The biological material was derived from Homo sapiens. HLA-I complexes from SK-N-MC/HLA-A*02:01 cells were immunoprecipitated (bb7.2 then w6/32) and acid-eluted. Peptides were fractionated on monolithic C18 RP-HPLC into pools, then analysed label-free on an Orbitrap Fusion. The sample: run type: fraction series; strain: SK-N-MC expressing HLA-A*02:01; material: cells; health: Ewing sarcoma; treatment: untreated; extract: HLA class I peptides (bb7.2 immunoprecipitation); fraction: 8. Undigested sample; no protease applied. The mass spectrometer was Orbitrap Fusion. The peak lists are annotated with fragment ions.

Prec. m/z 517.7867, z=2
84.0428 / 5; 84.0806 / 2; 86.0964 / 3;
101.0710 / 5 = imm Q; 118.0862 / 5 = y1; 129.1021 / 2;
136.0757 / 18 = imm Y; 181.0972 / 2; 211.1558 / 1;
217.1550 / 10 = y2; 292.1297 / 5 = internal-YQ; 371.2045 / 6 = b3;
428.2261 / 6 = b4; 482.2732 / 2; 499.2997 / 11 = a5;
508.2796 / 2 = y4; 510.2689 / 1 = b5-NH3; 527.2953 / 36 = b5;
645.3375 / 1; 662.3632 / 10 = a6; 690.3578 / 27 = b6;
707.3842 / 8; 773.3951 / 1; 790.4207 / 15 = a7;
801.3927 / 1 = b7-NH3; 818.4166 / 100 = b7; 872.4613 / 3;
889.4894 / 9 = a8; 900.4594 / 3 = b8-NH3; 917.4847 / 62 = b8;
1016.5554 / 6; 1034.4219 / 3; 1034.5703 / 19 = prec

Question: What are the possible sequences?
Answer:
1. RVDGVYQVV | near certain

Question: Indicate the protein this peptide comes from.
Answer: UDP-N-acetylhexosamine pyrophosphorylase (UAP1, Q16222), residues 294 to 302.

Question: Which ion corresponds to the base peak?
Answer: m/z 818.4166 represents b7, namely the first 7 residues (RVDGVYQ), charge 1+.

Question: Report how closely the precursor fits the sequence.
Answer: That is an error of +3.1 ppm, since the calculated m/z is 517.7851.